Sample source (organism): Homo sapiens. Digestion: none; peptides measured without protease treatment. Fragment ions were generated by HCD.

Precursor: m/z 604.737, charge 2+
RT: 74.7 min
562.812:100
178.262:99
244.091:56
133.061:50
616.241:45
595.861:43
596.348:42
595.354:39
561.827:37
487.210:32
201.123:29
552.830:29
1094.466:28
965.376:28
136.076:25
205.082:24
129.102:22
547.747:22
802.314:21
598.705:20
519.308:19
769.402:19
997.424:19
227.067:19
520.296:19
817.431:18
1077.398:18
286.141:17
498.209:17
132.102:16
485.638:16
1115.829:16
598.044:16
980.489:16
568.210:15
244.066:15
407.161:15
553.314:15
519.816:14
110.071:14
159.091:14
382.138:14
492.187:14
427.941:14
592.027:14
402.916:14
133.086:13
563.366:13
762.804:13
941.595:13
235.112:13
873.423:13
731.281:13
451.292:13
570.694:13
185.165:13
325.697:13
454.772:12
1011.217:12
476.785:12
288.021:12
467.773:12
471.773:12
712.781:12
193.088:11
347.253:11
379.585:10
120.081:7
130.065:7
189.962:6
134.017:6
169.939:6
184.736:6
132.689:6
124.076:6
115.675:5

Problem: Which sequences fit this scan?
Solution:
  DQYWHEDCL | very high

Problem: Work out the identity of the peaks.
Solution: [(132.102, "y1"), (235.112, "y2"), (616.241, "y5"), (802.314, "y6"), (965.376, "y7"), (244.091, "b2"), (407.161, "b3"), (227.067, "b2-17"), (110.071, "imm H"), (136.076, "imm Y"), (159.091, "imm W")]

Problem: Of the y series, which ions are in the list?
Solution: y1, y2, y5, y6 and y7.

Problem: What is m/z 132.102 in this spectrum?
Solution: That peak, m/z 132.102, is y1: the last residue (L), charge 1+.

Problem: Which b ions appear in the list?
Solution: b2 and b3.